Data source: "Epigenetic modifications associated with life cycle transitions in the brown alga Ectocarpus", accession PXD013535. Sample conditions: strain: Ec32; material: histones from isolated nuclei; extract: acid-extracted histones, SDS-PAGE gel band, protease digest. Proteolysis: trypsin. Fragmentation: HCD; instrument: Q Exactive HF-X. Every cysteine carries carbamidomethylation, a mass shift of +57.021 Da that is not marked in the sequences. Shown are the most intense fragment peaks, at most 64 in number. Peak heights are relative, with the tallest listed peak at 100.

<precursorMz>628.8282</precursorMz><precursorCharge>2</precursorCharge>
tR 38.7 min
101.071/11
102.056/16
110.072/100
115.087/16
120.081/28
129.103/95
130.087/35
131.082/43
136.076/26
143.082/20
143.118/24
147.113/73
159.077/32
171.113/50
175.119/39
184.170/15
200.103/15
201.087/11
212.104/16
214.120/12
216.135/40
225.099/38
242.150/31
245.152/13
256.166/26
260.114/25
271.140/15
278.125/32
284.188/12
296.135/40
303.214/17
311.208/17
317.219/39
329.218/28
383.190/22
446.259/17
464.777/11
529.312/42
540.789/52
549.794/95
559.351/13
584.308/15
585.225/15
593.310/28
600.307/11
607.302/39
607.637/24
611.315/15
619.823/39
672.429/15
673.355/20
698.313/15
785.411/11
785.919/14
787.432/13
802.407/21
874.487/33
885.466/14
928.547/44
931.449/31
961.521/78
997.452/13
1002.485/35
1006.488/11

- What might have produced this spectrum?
  1) ASHSSDILEGIK: very strong, 99%

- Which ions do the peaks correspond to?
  {"147.113": "y1", "317.219": "y3", "446.259": "y4", "559.351": "y5", "672.429": "y6", "874.487": "y8", "961.521": "y9", "549.794": "y10++", "593.310": "y11++", "159.077": "b2", "296.135": "b3", "585.225": "b6", "698.313": "b7", "997.452": "b10", "129.103": "y1-H2O", "130.087": "y1-NH3", "540.789": "y10-H2O++", "584.308": "y11-H2O++", "278.125": "b3-H2O", "131.082": "a2", "619.823": "precursor-H2O++", "143.118": "GI-CO internal", "171.113": "GI internal", "225.099": "SH internal", "102.056": "imm E", "110.072": "imm H"}

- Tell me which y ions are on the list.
  y1, y3, y4, y5, y6, y8, y9, y10 and y11.